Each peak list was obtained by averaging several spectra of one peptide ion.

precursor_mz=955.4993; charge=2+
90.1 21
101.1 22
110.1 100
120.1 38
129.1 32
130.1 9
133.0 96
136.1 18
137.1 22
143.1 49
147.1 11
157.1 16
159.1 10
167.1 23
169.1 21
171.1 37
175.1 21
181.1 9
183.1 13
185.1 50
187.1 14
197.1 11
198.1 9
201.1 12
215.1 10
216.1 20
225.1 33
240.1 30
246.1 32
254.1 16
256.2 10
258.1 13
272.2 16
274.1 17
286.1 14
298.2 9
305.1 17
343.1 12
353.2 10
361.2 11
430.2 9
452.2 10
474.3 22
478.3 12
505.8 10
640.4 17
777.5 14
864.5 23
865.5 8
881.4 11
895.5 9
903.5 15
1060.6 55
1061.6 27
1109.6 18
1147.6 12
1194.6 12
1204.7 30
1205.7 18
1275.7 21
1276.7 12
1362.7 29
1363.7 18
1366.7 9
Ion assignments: y7 at 881.4, b2 +GI at 171.1, y1-NH3 at 215.1, y2-NH3 at 286.1, y7-NH3 at 864.5, y10-NH3 at 1147.6, y13-NH3 at 1362.7, a2 at 143.1, y7-NH3 isotope at 865.5
Best match: GIC(+57.02)LSAGSPVSH(+57.02)SALIAR(+57.02)
Probability: 50%
Also possible: LM(+15.99)GRQNETVKVTTFNR (prob. 15%)

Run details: The sample comes from Escherichia coli. The method of fragmentation was HCD. Fragment m/z values are accurate only to about 0.5.